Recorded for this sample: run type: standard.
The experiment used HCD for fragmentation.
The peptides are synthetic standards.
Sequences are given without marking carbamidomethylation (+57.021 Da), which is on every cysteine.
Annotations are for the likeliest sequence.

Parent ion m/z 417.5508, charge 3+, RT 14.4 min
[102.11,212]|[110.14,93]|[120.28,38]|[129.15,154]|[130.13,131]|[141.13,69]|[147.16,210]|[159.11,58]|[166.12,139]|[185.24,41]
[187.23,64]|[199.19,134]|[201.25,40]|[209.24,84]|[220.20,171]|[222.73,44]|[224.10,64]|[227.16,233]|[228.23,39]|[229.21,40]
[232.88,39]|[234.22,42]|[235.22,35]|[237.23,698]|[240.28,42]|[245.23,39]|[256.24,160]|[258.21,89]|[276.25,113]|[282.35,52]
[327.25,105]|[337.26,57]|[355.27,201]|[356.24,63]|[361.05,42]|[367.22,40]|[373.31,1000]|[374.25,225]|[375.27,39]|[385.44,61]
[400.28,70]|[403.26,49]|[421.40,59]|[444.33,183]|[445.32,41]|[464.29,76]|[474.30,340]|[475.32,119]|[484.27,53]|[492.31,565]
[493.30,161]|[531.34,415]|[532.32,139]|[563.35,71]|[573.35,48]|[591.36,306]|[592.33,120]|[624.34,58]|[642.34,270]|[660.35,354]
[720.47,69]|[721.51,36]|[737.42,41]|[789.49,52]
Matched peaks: none
Proposed peptides:
1) VHPSAVESAPEK 60%
Measured neutral mass: 1249.631 Da